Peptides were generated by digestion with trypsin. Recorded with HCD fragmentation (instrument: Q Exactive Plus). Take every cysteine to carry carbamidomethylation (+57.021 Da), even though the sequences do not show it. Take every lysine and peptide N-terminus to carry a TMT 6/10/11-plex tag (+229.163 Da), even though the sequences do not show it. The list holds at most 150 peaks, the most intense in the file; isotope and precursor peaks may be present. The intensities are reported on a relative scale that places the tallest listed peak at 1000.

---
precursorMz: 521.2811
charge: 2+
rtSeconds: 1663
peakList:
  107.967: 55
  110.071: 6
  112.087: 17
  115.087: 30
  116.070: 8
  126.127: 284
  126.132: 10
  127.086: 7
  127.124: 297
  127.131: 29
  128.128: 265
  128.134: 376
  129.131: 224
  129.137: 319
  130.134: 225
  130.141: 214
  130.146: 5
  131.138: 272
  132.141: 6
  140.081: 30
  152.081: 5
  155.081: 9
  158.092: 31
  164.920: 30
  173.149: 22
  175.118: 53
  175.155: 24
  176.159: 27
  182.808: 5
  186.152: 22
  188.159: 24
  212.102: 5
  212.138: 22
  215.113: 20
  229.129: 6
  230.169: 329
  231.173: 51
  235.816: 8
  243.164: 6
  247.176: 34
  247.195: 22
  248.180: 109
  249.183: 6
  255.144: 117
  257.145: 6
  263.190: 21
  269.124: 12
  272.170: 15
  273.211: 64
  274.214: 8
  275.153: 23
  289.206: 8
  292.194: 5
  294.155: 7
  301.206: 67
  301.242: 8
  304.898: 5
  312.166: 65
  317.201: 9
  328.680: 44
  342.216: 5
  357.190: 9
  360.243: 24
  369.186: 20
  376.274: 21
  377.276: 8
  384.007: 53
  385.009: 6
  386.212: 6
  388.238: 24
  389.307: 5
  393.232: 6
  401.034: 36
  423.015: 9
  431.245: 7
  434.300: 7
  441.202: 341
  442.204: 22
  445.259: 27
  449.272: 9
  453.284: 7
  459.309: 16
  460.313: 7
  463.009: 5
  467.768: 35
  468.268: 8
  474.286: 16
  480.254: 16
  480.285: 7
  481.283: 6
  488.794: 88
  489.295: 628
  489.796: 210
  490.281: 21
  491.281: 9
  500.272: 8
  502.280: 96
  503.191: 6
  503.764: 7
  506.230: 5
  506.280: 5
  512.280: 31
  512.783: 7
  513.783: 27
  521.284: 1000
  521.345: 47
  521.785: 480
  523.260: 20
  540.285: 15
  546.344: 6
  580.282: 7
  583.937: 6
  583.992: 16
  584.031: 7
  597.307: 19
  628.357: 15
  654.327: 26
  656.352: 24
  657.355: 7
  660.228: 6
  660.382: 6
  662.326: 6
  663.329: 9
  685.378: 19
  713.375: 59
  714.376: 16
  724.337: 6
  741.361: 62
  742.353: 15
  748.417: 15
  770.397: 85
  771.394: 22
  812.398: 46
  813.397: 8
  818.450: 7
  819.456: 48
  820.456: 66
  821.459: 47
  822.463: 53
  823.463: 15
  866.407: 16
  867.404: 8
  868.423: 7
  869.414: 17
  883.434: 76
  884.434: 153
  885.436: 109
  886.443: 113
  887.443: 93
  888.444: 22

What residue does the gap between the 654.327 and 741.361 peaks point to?
That is a gap of 87.034, so it matches serine (S) (residue mass 87.032).

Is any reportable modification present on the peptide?
The answer is no.

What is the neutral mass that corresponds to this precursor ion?
Subtract 1.00728 from the m/z and multiply the result by 2: 1040.548 Da.

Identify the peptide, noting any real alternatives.
ASGGPGGGPR
Confidence: near certain, 99%

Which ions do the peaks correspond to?
112.087 (imm(R-NH3)); 126.127 (reporter); 126.132 (reporter); 127.124 (reporter); 127.131 (reporter); 128.128 (reporter); 128.134 (reporter); 129.131 (reporter); 129.137 (reporter); 130.134 (reporter); 130.141 (reporter); 130.146 (reporter); 131.138 (reporter); 132.141 (reporter M+1); 158.092 (y(1)-NH3); 175.118 (y(1)); 212.102 (internal GGP); 230.169 (tag ion); 231.173 (tag ion M+1); 255.144 (y(2)-NH3); 269.124 (internal GGPG); 272.170 (y(2)); 273.211 (a(1)); 274.214 (a(1) M+1); 301.206 (b(1)); 312.166 (y(3)-NH3); 360.243 (a(2)); 369.186 (y(4)-NH3); 386.212 (y(4)); 388.238 (b(2)); 445.259 (b(3)); 474.286 (a(4)); 502.280 (b(4)); 512.280 (parent-H2O²⁺); 512.783 (parent-H2O²⁺ M+1); 521.284 (parent²⁺); 521.785 (parent²⁺ M+1); 523.260 (y(6)-NH3); 540.285 (y(6)); 580.282 (y(7)-NH3); 597.307 (y(7)); 628.357 (a(6)); 654.327 (y(8)); 656.352 (b(6)); 657.355 (b(6) M+1); 685.378 (a(7)); 713.375 (b(7)); 714.376 (b(7) M+1); 724.337 (y(9)-NH3); 741.361 (y(9)); 770.397 (b(8)); 771.394 (b(8) M+1)

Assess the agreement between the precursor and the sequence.
The theoretical m/z is 521.2856, which gives an error of -8.6 ppm.

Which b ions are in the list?
b1, b2, b3, b4, b6, b7 and b8.